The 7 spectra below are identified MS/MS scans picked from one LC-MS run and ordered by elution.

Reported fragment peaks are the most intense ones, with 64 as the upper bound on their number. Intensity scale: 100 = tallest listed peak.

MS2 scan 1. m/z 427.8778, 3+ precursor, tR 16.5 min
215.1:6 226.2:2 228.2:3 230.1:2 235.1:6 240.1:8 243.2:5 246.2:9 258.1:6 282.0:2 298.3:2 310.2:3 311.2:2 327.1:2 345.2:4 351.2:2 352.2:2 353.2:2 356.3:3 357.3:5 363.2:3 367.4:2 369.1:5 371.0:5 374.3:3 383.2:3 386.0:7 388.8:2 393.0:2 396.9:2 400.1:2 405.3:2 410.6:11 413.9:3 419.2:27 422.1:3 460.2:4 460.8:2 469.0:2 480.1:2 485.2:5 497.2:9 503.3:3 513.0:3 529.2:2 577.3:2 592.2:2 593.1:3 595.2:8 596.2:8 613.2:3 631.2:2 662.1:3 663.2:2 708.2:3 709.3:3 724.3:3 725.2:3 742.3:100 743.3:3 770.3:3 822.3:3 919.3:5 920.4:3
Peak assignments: {"b2": 226.2, "b3": 363.2, "y10++": 577.3, "y6": 662.1, "y7": 822.3, "y8": 919.3, "y8 iso1": 920.4}
Top candidate: KPHPC(cam)GANSWK (fairly high)
Chemical formula: C56H84N18O15S
Precursor mass error: +2.5 ppm
Share of listed intensity explained: 6%
Organism: Bacillus subtilis
Precursor neutral mass: 1280.612 Da

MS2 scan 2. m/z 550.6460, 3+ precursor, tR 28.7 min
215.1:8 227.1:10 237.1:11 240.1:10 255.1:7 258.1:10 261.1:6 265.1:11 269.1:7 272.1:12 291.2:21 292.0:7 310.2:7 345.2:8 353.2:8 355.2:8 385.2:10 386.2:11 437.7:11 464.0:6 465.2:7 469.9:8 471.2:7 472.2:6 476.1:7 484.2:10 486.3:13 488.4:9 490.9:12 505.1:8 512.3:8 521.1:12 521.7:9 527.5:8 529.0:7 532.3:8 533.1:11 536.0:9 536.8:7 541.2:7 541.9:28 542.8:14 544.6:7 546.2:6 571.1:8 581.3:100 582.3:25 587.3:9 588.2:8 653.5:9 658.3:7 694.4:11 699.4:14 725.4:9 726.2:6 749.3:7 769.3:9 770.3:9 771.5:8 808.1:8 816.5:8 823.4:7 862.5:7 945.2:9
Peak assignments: {"y2-NH3": 255.1, "y2": 272.1, "y5++": 291.2, "b3": 345.2, "y3": 385.2, "y4": 484.2, "b5": 571.1, "y5": 581.3, "y5 iso1": 582.3, "y11++": 653.5, "y6": 694.4, "b6": 699.4, "y7": 823.4}
Top candidate: KSEPEKQEIPVIPR (high)
Chemical formula: C73H124N20O23
Precursor mass error: +0.8 ppm
Share of listed intensity explained: 35%
Organism: Bacillus subtilis
Precursor neutral mass: 1648.916 Da

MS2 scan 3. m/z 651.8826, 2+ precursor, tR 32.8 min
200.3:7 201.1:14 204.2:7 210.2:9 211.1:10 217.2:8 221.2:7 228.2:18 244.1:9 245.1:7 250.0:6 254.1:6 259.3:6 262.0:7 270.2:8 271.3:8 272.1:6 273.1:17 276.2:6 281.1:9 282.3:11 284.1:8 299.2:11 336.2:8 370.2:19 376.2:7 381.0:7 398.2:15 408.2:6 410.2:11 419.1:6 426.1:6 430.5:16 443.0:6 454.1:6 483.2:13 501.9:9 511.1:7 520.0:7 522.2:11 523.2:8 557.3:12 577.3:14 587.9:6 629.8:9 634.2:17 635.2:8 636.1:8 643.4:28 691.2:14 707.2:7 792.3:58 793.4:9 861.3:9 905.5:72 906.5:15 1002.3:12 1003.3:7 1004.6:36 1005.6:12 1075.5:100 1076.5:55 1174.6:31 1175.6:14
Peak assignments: {"a2": 200.3, "b2-H2O": 210.2, "b2-NH3": 211.1, "b2": 228.2, "a3": 271.3, "b3-H2O": 281.1, "b3-NH3": 282.3, "b3": 299.2, "a4": 370.2, "b4": 398.2, "y3": 419.1, "a5": 483.2, "b5": 511.1, "y5": 577.3, "y11++": 587.9, "y6": 691.2, "y7": 792.3, "y7 iso1": 793.4, "y8": 905.5, "y8 iso1": 906.5, "y9": 1004.6, "y9 iso1": 1005.6, "y10": 1075.5, "y10 iso1": 1076.5, "y11": 1174.6, "y11 iso1": 1175.6}
Top candidate: KVAVLTNGTLMR (high)
Chemical formula: C56H103N17O16S
Precursor mass error: +1.3 ppm
Share of listed intensity explained: 62%
Organism: Bacillus subtilis
Precursor neutral mass: 1301.751 Da

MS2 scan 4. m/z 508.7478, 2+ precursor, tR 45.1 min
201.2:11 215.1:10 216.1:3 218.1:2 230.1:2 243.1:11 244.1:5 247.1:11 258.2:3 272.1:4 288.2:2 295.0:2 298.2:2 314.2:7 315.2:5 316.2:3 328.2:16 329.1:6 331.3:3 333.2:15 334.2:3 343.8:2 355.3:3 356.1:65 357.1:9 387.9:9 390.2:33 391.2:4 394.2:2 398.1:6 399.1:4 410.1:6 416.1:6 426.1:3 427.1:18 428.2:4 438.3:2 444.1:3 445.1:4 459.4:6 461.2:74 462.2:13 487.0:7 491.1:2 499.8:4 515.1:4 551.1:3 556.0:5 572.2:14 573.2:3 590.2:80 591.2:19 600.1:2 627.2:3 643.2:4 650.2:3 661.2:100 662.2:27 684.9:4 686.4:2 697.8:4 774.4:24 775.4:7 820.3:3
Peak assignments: {"a2": 215.1, "b2": 243.1, "a3": 328.2, "y2": 333.2, "b3": 356.1, "b3 iso1": 357.1, "y7++": 387.9, "y3": 390.2, "y3 iso1": 391.2, "b4-NH3": 410.1, "b4": 427.1, "b4 iso1": 428.2, "y4": 461.2, "y4 iso1": 462.2, "y5-H2O": 572.2, "y5": 590.2, "y5 iso1": 591.2, "b6": 627.2, "y6-H2O": 643.2, "y6": 661.2, "y6 iso1": 662.2, "y7": 774.4, "y7 iso1": 775.4}
Top candidate: (pyro)-QMLAEAGWK (high)
Chemical formula: C46H69N11O13S
Precursor mass error: +1.3 ppm
Share of listed intensity explained: 78%
Organism: Bacillus subtilis
Precursor neutral mass: 1015.481 Da

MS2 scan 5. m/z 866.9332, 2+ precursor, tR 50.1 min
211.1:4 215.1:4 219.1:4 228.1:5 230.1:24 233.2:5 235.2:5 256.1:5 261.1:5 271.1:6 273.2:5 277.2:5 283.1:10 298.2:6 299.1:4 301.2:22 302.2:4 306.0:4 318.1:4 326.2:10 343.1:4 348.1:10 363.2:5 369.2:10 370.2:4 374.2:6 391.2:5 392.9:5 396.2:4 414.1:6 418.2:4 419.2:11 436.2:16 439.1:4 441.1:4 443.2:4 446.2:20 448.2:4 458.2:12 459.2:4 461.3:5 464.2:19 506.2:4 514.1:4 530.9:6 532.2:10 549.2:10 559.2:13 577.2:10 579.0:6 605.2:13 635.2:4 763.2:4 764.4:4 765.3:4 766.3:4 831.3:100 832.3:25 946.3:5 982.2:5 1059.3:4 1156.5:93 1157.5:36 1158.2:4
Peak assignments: {"b3": 230.1, "b4-H2O": 283.1, "b4": 301.2, "y3-H2O": 343.1, "a5": 436.2, "y4-NH3": 441.1, "b5-H2O": 446.2, "y4": 458.2, "y4 iso1": 459.2, "b5": 464.2, "a6": 549.2, "b6-H2O": 559.2, "b6": 577.2, "y5": 605.2, "y11++": 635.2, "y7": 831.3, "y7 iso1": 832.3, "y8": 946.3, "y10": 1156.5, "y10 iso1": 1157.5}
Top candidate: TGAAYLPLDPEFPADR (high)
Chemical formula: C79H117N19O25
Precursor mass error: +2.9 ppm
Share of listed intensity explained: 66%
Organism: Bacillus subtilis
Precursor neutral mass: 1731.852 Da

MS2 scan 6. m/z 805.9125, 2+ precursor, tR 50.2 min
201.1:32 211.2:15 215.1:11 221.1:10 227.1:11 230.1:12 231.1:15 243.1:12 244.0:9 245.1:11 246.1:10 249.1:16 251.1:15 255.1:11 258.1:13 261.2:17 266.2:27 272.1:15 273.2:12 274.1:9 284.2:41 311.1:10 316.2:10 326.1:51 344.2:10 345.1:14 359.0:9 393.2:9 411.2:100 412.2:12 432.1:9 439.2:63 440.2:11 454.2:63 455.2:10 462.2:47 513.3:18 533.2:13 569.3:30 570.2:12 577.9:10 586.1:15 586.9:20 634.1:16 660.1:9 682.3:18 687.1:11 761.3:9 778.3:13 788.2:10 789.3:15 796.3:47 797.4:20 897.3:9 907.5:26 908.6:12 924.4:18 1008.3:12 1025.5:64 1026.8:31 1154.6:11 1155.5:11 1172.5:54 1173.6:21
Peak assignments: {"y2-H2O": 266.2, "y2": 284.2, "b3": 326.1, "a4": 411.2, "b4": 439.2, "b4 iso1": 440.2, "y4": 454.2, "y4 iso1": 455.2, "y9++": 513.3, "y5": 569.3, "y5 iso1": 570.2, "b5": 586.1, "y10++": 586.9, "y6": 682.3, "y7": 796.3, "y7 iso1": 797.4, "y8-NH3": 907.5, "y8-NH3 iso1": 908.6, "y8": 924.4, "y9": 1025.5, "y10-H2O": 1154.6, "y10-NH3": 1155.5, "y10": 1172.5, "y10 iso1": 1173.6}
Top candidate: (pyro)-QVDIFTQNIDGLHK (high)
Chemical formula: C72H111N19O23
Precursor mass error: +0.3 ppm
Share of listed intensity explained: 58%
Organism: Bacillus subtilis
Precursor neutral mass: 1609.810 Da

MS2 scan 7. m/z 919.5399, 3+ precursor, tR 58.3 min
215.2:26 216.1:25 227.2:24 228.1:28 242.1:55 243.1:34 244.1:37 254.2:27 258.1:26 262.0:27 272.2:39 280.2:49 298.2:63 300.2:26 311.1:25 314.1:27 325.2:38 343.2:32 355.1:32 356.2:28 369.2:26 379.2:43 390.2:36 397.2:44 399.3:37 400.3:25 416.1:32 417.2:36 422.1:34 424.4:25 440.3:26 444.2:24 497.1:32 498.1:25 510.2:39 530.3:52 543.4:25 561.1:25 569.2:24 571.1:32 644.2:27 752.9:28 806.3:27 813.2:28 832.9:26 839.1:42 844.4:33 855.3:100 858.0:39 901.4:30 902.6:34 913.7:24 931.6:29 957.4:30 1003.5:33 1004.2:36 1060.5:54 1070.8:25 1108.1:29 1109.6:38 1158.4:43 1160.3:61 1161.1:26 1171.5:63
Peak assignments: {"b2": 242.1, "a3": 311.1, "y3": 417.2, "y4": 530.3, "y24+++": 839.1, "y7": 844.4, "precursor-H2O+++": 913.7, "y17++": 931.6, "y8": 957.4, "y19++": 1003.5, "y20++": 1060.5, "y21++": 1109.6, "y22++": 1160.3, "y10": 1171.5}
Top candidate: KIPVTVLSGYLGAGKTTLLNSILQNR (fairly high)
Chemical formula: C124H214N34O36
Precursor mass error: +0.7 ppm
Share of listed intensity explained: 26%
Organism: Bacillus subtilis
Precursor neutral mass: 2755.598 Da

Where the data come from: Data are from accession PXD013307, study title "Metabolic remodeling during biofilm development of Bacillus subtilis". Species sampled: Bacillus subtilis subsp. subtilis NCIB 3610 = ATCC 6051 = DSM 10. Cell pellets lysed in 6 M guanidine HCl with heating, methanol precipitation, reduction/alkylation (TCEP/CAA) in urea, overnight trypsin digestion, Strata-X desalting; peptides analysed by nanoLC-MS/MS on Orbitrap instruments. Protease: trypsin. Peptide fragmentation: HCD. MS2 resolution: low (0.5 m/z tolerance).